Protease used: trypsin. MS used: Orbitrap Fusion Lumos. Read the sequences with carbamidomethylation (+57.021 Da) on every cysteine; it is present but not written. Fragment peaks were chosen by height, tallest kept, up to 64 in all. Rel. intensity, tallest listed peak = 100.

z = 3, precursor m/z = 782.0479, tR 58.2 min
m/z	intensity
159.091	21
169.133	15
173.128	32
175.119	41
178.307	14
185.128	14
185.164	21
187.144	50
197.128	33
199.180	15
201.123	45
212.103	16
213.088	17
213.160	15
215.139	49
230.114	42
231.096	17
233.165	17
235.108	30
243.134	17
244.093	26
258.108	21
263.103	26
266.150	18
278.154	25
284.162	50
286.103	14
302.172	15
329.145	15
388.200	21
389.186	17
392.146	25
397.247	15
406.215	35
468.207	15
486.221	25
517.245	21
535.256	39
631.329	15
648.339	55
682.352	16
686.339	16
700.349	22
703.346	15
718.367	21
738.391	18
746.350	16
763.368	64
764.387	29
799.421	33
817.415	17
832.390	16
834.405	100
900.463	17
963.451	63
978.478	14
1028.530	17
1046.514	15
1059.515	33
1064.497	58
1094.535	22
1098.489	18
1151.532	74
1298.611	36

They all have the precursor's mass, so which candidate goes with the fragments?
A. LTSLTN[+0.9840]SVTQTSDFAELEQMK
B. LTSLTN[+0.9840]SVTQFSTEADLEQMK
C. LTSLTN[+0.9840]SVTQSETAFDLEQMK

B (LTSLTN[+0.9840]SVTQFSTEADLEQMK).

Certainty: 95%
Peak identities: internal-SL-CO at 173.128, a2 at 187.144, b2-H2O at 197.128, internal-SL at 201.123, internal-TQ-H2O at 212.103, b2 at 215.139, internal-TQ at 230.114, internal-FS at 235.108, internal-LE at 243.134, internal-EQ at 258.108, y2 at 278.154, b3-H2O at 284.162, b3 at 302.172, y3-H2O at 388.200, y3-NH3 at 389.186, b4-H2O at 397.247, y3 at 406.215, internal-DLEQ at 486.221, y4-H2O at 517.245, y4 at 535.256, b6 at 631.329, y5 at 648.339, b7-H2O at 700.349, b7 at 718.367, y6-NH3 at 746.350, y6 at 763.368, b8-H2O at 799.421, y7 at 834.405, b9-H2O at 900.463, y8 at 963.451, b10-H2O at 1028.530, y9 at 1064.497, y10 at 1151.532, y11 at 1298.611